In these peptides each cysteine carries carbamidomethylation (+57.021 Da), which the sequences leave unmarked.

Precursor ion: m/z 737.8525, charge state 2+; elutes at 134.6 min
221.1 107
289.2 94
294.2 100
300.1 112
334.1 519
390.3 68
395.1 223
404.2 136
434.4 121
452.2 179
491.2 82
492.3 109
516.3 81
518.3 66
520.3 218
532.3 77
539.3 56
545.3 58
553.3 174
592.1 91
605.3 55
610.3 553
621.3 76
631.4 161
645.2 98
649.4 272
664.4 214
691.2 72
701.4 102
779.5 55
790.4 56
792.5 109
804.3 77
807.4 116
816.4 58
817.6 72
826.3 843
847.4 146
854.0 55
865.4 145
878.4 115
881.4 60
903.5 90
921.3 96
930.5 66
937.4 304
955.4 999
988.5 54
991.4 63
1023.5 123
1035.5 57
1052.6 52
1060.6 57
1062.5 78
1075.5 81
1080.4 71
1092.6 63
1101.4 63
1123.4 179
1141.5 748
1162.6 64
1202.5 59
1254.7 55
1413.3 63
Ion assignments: y2 294.2 | y3 395.1 | y4 452.2 | y5 553.3 | y6 610.3 | y8 826.3 | y9 955.4 | y10 1141.5 | y11 1254.7 | b2 221.1 | b3 334.1 | b4 520.3 | b5 649.4 | b7 865.4 | b9 1023.5 | b10 1080.4 | y9-H2O 937.4 | y10-H2O 1123.4 | b5-H2O 631.4 | b7-H2O 847.4 | b10-H2O 1062.5 | a5 621.3
Proposed peptides:
  GYLWESEGTGTFK, probability 99%
PTMs: none; Molecular formula: C68H95N15O22; Theoretical neutral mass: 1473.6776 Da; Precursor mass error: +8.7 ppm; Explained intensity: 65%; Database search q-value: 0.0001; Stretches of unproven order: G1-Y2, S6-E7, F12-K13

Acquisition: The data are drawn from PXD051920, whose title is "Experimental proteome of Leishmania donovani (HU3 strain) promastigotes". Source organism: Leishmania donovani. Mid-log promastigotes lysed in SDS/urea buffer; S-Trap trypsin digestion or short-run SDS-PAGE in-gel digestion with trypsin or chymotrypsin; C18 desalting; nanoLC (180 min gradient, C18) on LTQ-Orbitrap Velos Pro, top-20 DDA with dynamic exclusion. Conditions of this sample: strain: HU3; material: promastigote cells; time: mid-logarithmic growth phase; medium: RPMI with 10% fetal bovine serum and hemin. The peptides result from digestion with trypsin. Source instrument: LTQ Orbitrap Velos. The fragment scans are low resolution (about ±0.5 m/z).